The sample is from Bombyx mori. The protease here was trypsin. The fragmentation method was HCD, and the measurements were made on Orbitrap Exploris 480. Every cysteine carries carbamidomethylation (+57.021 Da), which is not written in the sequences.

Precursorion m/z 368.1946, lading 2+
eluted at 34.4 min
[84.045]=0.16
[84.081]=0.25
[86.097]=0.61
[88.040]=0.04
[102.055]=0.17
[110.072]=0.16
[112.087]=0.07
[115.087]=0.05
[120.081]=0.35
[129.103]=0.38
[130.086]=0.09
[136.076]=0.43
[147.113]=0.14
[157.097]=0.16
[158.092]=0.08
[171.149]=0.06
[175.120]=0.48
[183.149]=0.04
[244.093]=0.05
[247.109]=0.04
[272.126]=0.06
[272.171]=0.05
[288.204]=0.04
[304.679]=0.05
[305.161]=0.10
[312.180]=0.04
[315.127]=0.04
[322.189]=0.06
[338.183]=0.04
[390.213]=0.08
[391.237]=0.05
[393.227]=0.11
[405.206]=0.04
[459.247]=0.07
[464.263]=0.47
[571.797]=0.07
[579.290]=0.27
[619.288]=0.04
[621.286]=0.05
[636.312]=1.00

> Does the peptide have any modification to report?
Modifications to report: none.

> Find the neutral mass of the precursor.
M = (m/z − 1.00728) × 2 = 734.375 Da.

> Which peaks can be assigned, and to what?
88.040 is immonium D, 112.087 is immonium R-NH3, 120.081 is immonium F, 129.103 is a(2), 157.097 is b(2), 158.092 is y(1)-NH3, 175.120 is y(1), 244.093 is int(GDA), 272.126 is b(3), 305.161 is y(2)-NH3, 322.189 is y(2), 393.227 is y(3), 464.263 is y(4), 579.290 is y(5), 619.288 is y(6)-NH3, 636.312 is y(6)

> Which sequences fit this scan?
VGDAAFR
Reliability: very strong

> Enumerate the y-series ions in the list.
y1, y2, y3, y4, y5 and y6.